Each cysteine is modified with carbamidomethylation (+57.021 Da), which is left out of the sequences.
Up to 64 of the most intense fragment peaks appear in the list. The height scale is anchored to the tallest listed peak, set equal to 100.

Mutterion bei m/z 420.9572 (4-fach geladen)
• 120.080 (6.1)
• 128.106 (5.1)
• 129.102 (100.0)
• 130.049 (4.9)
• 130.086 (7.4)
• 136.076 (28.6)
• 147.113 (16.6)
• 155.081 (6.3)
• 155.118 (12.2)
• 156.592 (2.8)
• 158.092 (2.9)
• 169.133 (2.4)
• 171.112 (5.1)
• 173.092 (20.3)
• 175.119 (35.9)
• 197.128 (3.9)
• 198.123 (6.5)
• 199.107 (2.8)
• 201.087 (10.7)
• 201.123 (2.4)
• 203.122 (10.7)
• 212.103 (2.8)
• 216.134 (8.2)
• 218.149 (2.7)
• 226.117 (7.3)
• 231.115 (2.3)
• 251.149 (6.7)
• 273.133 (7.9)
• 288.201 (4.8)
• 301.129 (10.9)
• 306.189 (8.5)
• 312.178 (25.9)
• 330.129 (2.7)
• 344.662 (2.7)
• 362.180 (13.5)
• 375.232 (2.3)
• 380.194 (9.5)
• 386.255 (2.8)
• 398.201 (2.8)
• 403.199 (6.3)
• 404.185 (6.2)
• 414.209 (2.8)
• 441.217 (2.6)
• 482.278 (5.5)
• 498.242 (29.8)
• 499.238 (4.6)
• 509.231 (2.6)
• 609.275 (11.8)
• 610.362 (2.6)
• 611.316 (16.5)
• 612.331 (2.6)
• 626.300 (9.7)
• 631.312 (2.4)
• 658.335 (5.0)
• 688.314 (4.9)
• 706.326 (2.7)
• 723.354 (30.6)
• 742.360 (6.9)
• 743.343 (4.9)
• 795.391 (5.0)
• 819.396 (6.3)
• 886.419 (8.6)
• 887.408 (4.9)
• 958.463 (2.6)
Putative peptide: SKAEELHYPQGEHR (confidence 0.98)
Mass error: -1.1 ppm; Share of listed intensity explained: 51%; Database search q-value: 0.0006; Observed mass: 1679.800 Da; Peptide ends: one end was not made by the enzyme; Order not fixed by the main ion series: S1-K2, A3-E5
Ion assignments: y1 175.119; y2 312.178; y2^2+ 156.592; y3 441.217; y4 498.242; y5 626.300; y6 723.354; y6^2+ 362.180; y7 886.419; b2 216.134; b5^2+ 273.133; b6 658.335; b7^2+ 398.201; b8 958.463; y1-17 158.092; y5-17 609.275; y6-17 706.326; b2-18 198.123; b2-17 199.107; int(AE-28) 173.092; int(AE) 201.087; int(PQ) 226.117; int(LH) 251.149; int(HY) 301.129; int(AEE) 330.129; int(ELH) 380.194; int(EELH) 509.231; immonium Y 136.076

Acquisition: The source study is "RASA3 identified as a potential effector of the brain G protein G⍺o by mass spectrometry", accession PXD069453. Sample source (organism): Mus musculus. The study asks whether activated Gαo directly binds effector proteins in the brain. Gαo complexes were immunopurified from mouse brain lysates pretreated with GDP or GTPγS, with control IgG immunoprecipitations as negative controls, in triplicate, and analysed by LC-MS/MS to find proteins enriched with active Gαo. Sample details: material: whole brain lysate immunoprecipitate; treatment: anti-Gαo IP, GDP; dose: 100 µM nucleotide; extract: gel plug in-gel tryptic digest. The proteins underwent trypsin digestion. The instrument in this experiment was Q Exactive Plus.